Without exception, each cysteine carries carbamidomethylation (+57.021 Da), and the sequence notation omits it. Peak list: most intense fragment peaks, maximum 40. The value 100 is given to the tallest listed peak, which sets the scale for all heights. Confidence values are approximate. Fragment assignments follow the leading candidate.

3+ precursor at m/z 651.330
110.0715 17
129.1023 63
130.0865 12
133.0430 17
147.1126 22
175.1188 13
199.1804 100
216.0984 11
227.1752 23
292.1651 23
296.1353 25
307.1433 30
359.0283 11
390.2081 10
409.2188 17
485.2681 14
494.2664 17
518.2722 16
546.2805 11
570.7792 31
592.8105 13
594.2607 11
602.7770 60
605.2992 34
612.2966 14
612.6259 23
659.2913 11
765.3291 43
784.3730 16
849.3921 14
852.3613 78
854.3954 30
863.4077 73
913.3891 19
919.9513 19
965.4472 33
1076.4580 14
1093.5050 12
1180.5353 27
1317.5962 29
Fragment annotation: y1 = 175.1188; y3 = 390.2081; y4 = 518.2722; y5 = 605.2992; y6 = 765.3291; y7 = 852.3613; y8 = 965.4472; y9 = 1093.5050; y10 = 1180.5353; y11 = 1317.5962; y13++ = 784.3730; y15++ = 863.4077; y16++ = 919.9513; b2 = 227.1752; b9++ = 494.2664; y15-H2O++ = 854.3954; b9-H2O++ = 485.2681; a2 = 199.1804; internal-SQ = 216.0984; internal-GTH = 296.1353; internal-LGTH = 409.2188; Imm-H = 110.0715; Imm-C(cam) = 133.0430
First choice: LLGTHLHSQLSCSQQSR - confident
Mods: only the fixed ones; Molecular formula: C80H134N28O27S; From protein: Fibrous sheath-interacting protein 2 (FSIP2, Q5CZC0); Measured neutral mass: 1950.968 Da; Residues the ladder does not order: G3-T4, H5-L6, Q15-S16

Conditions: The sample material stems from Homo sapiens. Conditions of this sample: material: ejaculated spermatozoa. Digested with trypsin. Fragmentation method: HCD.